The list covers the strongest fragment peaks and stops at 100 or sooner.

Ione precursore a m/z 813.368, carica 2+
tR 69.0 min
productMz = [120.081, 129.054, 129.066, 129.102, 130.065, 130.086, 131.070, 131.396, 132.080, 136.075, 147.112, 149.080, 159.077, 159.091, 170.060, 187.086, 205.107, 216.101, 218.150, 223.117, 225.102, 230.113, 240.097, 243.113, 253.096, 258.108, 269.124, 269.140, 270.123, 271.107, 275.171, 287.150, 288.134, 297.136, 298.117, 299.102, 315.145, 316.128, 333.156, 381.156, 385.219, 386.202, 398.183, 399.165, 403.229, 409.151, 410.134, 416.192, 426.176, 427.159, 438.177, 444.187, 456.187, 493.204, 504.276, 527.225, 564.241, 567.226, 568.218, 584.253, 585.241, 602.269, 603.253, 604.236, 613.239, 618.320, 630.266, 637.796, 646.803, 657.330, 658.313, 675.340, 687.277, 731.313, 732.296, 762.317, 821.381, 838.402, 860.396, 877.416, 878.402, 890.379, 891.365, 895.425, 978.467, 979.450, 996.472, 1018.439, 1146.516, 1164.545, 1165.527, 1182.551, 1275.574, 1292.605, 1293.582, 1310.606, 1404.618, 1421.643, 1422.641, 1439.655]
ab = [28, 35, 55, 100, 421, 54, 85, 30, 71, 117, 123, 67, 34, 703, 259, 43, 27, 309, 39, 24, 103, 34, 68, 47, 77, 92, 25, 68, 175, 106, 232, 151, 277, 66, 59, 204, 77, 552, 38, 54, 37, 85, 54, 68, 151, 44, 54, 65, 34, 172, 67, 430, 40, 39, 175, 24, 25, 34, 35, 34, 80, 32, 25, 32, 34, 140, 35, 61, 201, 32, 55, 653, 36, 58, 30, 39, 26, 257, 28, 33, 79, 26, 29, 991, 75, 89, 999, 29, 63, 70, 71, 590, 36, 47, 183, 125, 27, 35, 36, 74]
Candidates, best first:
* WEQWTGYGNTQGAK (99%)
Elemental formula: C73H100N20O23
Calculated monoisotopic mass: 1624.7270 Da
Matched intensity: 72%
Bond coverage: 13 of 13
Observed mass: 1624.721 Da
Explained peaks:
| m/z | ion |
|---|---|
| 129.066 | internal GA |
| 129.102 | y1-H2O+ |
| 130.086 | y1-NH3+ |
| 136.075 | Imm-Y |
| 147.112 | y1+ |
| 159.077 | internal TG |
| 159.091 | Imm-W |
| 218.150 | y2+ |
| 230.113 | internal TQ |
| 240.097 | internal EQ-H2O |
| 258.108 | internal EQ |
| 275.171 | y3+ |
| 287.150 | internal QW-CO |
| 288.134 | a2+ |
| 298.117 | b2-H2O+ |
| 315.145 | internal QW |
| 316.128 | b2+ |
| 385.219 | y4-H2O+ |
| 386.202 | y4-NH3+ |
| 403.229 | y4+ |
| 416.192 | a3+ |
| 426.176 | b3-H2O+ |
| 427.159 | b3-NH3+ |
| 444.187 | b3+ |
| 504.276 | y5+ |
| 602.269 | a4+ |
| 613.239 | b4-NH3+ |
| 618.320 | y6+ |
| 630.266 | b4+ |
| 646.803 | y12-H2O++ |
| 657.330 | y7-H2O+ |
| 658.313 | y7-NH3+ |
| 675.340 | y7+ |
| 731.313 | b5+ |
| 821.381 | y8-NH3+ |
| 838.402 | y8+ |
| 877.416 | y9-H2O+ |
| 878.402 | y9-NH3+ |
| 895.425 | y9+ |
| 978.467 | y10-H2O+ |
| 979.450 | y10-NH3+ |
| 996.472 | y10+ |
| 1164.545 | y11-H2O+ |
| 1165.527 | y11-NH3+ |
| 1182.551 | y11+ |
| 1292.605 | y12-H2O+ |
| 1293.582 | y12-NH3+ |
| 1310.606 | y12+ |
| 1421.643 | y13-H2O+ |
| 1422.641 | y13-H2O+ isotope |
| 1439.655 | y13+ |

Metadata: The biological material was derived from Marchantia polymorpha. Proteins were digested with trypsin. Fragmentation: HCD; instrument: Orbitrap Exploris 480.